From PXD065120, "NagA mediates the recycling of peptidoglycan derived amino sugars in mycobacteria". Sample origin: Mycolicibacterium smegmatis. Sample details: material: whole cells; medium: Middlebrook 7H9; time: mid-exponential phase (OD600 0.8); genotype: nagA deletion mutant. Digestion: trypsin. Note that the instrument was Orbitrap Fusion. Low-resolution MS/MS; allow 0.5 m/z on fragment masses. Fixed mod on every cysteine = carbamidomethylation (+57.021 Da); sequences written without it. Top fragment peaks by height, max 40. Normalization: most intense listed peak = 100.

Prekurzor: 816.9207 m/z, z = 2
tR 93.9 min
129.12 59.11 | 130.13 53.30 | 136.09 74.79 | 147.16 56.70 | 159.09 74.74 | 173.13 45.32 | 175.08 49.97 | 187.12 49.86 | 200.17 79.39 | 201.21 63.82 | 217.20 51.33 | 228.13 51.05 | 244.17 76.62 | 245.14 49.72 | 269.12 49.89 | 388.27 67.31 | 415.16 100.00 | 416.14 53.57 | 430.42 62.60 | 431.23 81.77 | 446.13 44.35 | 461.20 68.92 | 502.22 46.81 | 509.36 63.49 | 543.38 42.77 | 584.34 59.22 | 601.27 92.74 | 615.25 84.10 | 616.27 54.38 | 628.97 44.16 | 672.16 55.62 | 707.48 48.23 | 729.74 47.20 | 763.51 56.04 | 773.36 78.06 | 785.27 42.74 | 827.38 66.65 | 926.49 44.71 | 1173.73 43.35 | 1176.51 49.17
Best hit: FPDTFVVPEPM[Oxidation]IPK
Confidence: almost certain
Matched intensity: 24%
Backbone bonds with an ion: 6 of 13
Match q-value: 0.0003
Protein match: Tryptophan--tRNA ligase (trpS, A0QSZ6)
Location: 173-186
Taxon: Mycolicibacterium smegmatis
Measured neutral mass: 1631.827 Da
Peak annotations:
129.12 59.11 = y1-H2O | 130.13 53.30 = unassigned | 136.09 74.79 = unassigned | 147.16 56.70 = y1 | 159.09 74.74 = unassigned | 173.13 45.32 = unassigned | 175.08 49.97 = unassigned | 187.12 49.86 = unassigned | 200.17 79.39 = unassigned | 201.21 63.82 = unassigned | 217.20 51.33 = a2 | 228.13 51.05 = unassigned | 244.17 76.62 = y2 | 245.14 49.72 = unassigned | 269.12 49.89 = unassigned | 388.27 67.31 = unassigned | 415.16 100.00 = unassigned | 416.14 53.57 = unassigned | 430.42 62.60 = unassigned | 431.23 81.77 = unassigned | 446.13 44.35 = unassigned | 461.20 68.92 = b4 | 502.22 46.81 = unassigned | 509.36 63.49 = unassigned | 543.38 42.77 = unassigned | 584.34 59.22 = unassigned | 601.27 92.74 = y5 | 615.25 84.10 = unassigned | 616.27 54.38 = unassigned | 628.97 44.16 = unassigned | 672.16 55.62 = unassigned | 707.48 48.23 = b6 | 729.74 47.20 = unassigned | 763.51 56.04 = unassigned | 773.36 78.06 = unassigned | 785.27 42.74 = unassigned | 827.38 66.65 = y7 | 926.49 44.71 = y8 | 1173.73 43.35 = unassigned | 1176.51 49.17 = unassigned